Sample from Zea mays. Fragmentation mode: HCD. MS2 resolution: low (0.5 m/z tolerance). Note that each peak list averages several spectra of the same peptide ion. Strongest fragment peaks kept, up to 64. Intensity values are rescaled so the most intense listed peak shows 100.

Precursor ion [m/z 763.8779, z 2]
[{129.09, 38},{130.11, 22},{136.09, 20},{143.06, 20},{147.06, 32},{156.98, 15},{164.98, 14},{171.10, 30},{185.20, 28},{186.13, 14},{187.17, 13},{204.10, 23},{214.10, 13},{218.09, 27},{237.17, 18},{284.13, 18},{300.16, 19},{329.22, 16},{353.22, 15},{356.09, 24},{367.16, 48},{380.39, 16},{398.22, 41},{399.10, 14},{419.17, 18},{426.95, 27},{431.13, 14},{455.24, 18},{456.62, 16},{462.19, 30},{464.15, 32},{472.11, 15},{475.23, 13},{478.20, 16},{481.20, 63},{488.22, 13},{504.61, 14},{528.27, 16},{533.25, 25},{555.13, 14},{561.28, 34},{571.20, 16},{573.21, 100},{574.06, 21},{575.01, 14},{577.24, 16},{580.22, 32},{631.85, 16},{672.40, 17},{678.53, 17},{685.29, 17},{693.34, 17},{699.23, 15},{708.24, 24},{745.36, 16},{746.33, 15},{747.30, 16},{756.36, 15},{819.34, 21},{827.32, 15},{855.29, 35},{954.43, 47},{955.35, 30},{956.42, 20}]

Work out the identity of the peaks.
m/z 147.06: y1
m/z 218.09: y2
m/z 573.21: y5
m/z 672.40: y6
m/z 819.34: y7
m/z 956.42: y8
m/z 171.10: b2
m/z 300.16: b3
m/z 571.20: b6
m/z 708.24: b7
m/z 855.29: b8
m/z 954.43: b9
m/z 129.09: y1-H2O
m/z 143.06: a2
m/z 472.11: a5
m/z 574.06: y5 13C
m/z 955.35: b9 13C

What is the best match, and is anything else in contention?
VAEAEAHFVPEEAK (99%)

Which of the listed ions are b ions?
b2, b3, b6, b7, b8 and b9.

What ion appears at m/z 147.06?
That's y1 at m/z 147.06, in other words the last residue (K), charge 1+.